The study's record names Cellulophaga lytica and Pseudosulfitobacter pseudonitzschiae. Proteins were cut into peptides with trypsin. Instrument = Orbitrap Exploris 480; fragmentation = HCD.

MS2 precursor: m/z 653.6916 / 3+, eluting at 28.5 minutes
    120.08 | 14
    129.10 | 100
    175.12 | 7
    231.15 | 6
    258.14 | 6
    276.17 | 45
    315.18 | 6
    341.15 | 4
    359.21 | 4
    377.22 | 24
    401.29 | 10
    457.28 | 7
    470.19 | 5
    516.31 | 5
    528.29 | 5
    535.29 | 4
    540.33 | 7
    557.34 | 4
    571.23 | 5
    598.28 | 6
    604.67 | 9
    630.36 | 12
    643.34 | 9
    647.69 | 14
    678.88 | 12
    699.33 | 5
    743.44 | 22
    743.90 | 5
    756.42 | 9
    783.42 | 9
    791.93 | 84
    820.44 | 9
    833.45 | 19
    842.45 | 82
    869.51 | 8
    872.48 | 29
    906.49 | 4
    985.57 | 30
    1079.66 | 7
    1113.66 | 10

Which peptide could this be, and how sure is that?
FKTPENEKLELNDIIR, confident

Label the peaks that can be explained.
y13^2+ = 791.93, y14^2+ = 842.45, b2 = 276.17, y8 = 985.57, y7 = 872.48, b3 = 377.22, y6 = 743.44, y14-H2O^2+ = 833.45, imm F = 120.08, prec-H2O^3+ = 647.69, y5 = 630.36, y11^2+ = 678.88, y9 = 1113.66, y3 = 401.29, y13-NH3^2+ = 783.42, y15^3+ = 604.67, y1 = 175.12, int. EK = 258.14, int. PENEK = 598.28, int. PENE = 470.19, y13^3+ = 528.29, y4 = 516.31, y9^2+ = 557.34, y15^2+ = 906.49, b9-H2O^2+ = 535.29, b3-H2O = 359.21, int. PEN = 341.15